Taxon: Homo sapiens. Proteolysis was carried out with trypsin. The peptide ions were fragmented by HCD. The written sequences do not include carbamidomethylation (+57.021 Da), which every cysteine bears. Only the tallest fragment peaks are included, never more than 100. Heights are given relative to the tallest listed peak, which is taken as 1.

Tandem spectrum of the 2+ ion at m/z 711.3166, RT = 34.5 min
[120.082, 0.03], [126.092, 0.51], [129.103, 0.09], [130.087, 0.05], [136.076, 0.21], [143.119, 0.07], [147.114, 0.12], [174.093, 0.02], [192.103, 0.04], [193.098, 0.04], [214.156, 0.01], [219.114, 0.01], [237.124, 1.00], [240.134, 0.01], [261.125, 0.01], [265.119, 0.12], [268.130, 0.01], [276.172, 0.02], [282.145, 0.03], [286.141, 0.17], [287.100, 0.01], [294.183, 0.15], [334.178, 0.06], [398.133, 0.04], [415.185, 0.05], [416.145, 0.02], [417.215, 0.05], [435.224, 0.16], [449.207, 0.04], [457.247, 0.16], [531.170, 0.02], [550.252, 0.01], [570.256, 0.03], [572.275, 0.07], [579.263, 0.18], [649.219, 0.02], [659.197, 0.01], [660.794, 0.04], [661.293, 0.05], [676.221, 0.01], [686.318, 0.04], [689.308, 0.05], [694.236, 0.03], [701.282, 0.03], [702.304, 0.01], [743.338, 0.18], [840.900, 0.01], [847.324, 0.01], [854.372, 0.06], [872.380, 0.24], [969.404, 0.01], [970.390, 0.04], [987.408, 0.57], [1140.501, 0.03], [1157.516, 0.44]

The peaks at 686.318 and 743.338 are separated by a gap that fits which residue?
A residue mass of 57.021, that of glycine (G), matches the observed gap of 57.020.

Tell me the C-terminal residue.
Lysine, written K.

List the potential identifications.
- TYK[Acetyl]DEGNDYFK: 99%

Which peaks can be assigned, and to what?
120.08 Imm-F | 126.09 Imm-K(ac)-NH3 | 129.10 y1-H2O+ | 130.09 y1-NH3+ | 136.08 Imm-Y | 143.12 Imm-K(ac) | 147.11 y1+ | 237.12 a2+ | 265.12 b2+ | 276.17 y2-H2O+ | 286.14 int. K[Acetyl]D | 287.10 int. GND | 294.18 y2+ | 334.18 int. YK[Acetyl] | 415.19 int. K[Acetyl]DE | 416.15 int. DEGN | 417.22 b3-H2O+ | 435.22 b3+ | 449.21 int. YK[Acetyl]D | 457.25 y3+ | 550.25 b4+ | 570.26 y9-H2O++ | 572.28 y4+ | 579.26 y9++ | 660.79 y10++ | 661.29 y10++ 13C | 686.32 y5+ | 743.34 y6+ | 854.37 y7-H2O+ | 872.38 y7+ | 969.40 y8-H2O+ | 970.39 y8-NH3+ | 987.41 y8+ | 1157.52 y9+

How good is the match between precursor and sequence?
m/z calculated: 711.3146. Resulting error: +2.8 ppm.